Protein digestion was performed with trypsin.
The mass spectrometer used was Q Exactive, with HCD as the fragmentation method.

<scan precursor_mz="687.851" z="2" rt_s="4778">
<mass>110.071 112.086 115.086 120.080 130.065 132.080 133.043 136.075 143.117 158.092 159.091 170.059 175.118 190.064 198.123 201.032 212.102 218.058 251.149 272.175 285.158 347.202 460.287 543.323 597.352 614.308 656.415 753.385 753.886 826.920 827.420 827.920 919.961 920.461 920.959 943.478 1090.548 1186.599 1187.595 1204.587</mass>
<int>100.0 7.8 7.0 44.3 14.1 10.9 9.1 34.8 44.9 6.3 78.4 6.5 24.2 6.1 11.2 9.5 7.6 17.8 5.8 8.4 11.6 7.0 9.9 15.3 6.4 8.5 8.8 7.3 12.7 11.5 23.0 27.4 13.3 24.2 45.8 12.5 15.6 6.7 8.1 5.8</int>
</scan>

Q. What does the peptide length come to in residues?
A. A total of 12 residues.

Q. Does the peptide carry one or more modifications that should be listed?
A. Yes. Mods: carbamidomethylation on the N-terminus.

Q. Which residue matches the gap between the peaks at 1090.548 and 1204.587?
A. The spacing comes out at 114.039. That corresponds to asparagine (N), residue mass 114.043.

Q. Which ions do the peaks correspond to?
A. 175.118 (y1+ +R), 543.323 (y5+), 656.415 (y6+ +I), 943.478 (y9+ +GDD), 1090.548 (y10+ +F), 1204.587 (y11+ +N), 285.158 (b2+ +[Carbamidomethyl]-LN), 158.092 (y1-NH3+), 143.117 (a1+), 112.086 (imm(R-NH3)), 120.080 (imm(F))

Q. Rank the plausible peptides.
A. [Carbamidomethyl]-LNFGDDIPSALR [very likely]

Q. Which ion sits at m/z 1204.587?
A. The ion y11+ gives the peak at m/z 1204.587; it corresponds to the last 11 residues (NFGDDIPSALR), charge 1+.

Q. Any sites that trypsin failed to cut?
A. No missed sites.

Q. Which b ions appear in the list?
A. b2.